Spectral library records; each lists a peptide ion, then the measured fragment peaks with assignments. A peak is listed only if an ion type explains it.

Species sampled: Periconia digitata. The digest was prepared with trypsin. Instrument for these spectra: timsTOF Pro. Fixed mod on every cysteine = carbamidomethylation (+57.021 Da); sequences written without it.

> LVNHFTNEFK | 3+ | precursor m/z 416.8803
294.1750 = 8 y2
405.2100 = 9 y3-H2O
498.2380 = 12 int(VNHF)
537.2610 = 14 y4
559.2760 = 9 y9-H2O²⁺
593.3090 = 15 b5-H2O
638.3070 = 53 y5
768.3620 = 20 y6-NH3
785.3770 = 100 y6
904.4260 = 15 y7-H2O
905.4180 = 14 y7-NH3
922.4380 = 77 y7
1036.4800 = 94 y8
1118.5160 = 56 y9-NH3
1135.5430 = 90 y9
Est. probability: 99%

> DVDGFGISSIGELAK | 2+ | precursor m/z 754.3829
387.1490 = 5 b4
506.2190 = 16 a5
517.2930 = 23 y5
534.2150 = 10 b5
630.3720 = 5 y6
647.3320 = 5 y13²⁺
699.3860 = 16 y7-H2O
704.3130 = 10 b7
717.3990 = 8 y7
804.4390 = 100 y8
917.5270 = 20 y9
974.5460 = 80 y10
1121.6160 = 10 y11
1293.6560 = 18 y13
Est. probability: 99%

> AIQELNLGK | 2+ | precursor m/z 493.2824
401.2260 = 4 y7²⁺
431.2600 = 10 y4
544.3420 = 18 y5
655.3670 = 8 y6-H2O
673.3830 = 44 y6
783.4400 = 21 y7-H2O
784.4150 = 40 y7-NH3
801.4410 = 100 y7
914.5200 = 4 y8
Est. probability: 99%

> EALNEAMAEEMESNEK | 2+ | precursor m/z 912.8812
477.2270 = 4 y4
539.2410 = 2 b5-H2O
557.2540 = 3 b5
606.2730 = 2 y5
610.2780 = 2 b6-H2O
611.2620 = 3 b6-NH3
628.2910 = 4 b6
737.3120 = 3 y6
741.3190 = 3 b7-H2O
742.3050 = 1 b7-NH3
759.3280 = 6 b7
813.3330 = 1 b8-NH3
830.3670 = 2 b8
866.3520 = 4 y7
959.4120 = 1 b9
995.3930 = 6 y8
1066.4270 = 13 y9
1071.4320 = 1 b10-NH3
1088.4540 = 1 b10
1197.4760 = 10 y10
1268.5110 = 6 y11
1397.5480 = 1 y12
1511.5950 = 1 y13
1624.6750 = 3 y14
1824.7560 = 100 precursor
Est. probability: 99%

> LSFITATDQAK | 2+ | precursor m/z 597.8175
261.1560 = 1 int(FI)
330.1780 = 8 b3-H2O
346.2080 = 3 y3
348.1870 = 3 b3
387.2220 = 2 int(ITAT)
449.2360 = 2 int(SFIT)
544.3080 = 3 b5-H2O
562.2760 = 12 y5
633.3150 = 27 y6
734.3620 = 100 y7
829.4310 = 2 y8-H2O
847.4480 = 33 y8
976.4940 = 4 y9-H2O
994.5140 = 21 y9
1063.5420 = 7 y10-H2O
1081.5460 = 17 y10
Est. probability: 99%

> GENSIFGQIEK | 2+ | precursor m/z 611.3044
370.1280 = 3 b4-H2O
483.2260 = 5 b5-H2O
500.2620 = 4 y4-NH3
574.3140 = 18 y5
602.3010 = 19 precursor-H2O²⁺
630.2790 = 3 b6-H2O
721.3840 = 100 y6
815.3670 = 4 b8-H2O
834.4670 = 34 y7
921.5120 = 20 y8
1018.5190 = 10 y9-NH3
1035.5350 = 12 y9
Est. probability: 99%